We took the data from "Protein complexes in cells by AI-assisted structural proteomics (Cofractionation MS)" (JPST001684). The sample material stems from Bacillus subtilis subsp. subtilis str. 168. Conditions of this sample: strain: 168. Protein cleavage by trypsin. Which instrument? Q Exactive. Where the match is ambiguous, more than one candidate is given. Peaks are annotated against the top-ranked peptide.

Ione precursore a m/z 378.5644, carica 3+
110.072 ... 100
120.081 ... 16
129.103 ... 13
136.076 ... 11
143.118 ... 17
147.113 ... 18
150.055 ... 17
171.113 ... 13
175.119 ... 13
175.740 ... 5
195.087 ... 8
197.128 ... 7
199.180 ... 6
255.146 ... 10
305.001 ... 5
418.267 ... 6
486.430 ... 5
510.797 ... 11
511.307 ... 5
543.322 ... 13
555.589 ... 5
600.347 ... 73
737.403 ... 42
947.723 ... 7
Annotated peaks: 175.119 = y1 +R, 543.322 = y5, 600.347 = y6 +G, 737.403 = y7 +H, 510.797 = y10++ +GLL, 171.113 = b2 +IG, 255.146 = y2-NH3, 143.118 = a2, 195.087 = int(HG), 110.072 = Imm-H
Candidates, best first:
1. IGLLHGGLTPR - 99%
Mods: none
Formula: C51H88N16O13
Calculated mass: 1132.6717 Da
Share of listed intensity explained: 71%
Bonds covered: 6 of 10
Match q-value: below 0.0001
Precursor neutral mass: 1132.671 Da
Residues the ladder does not order: G7-P10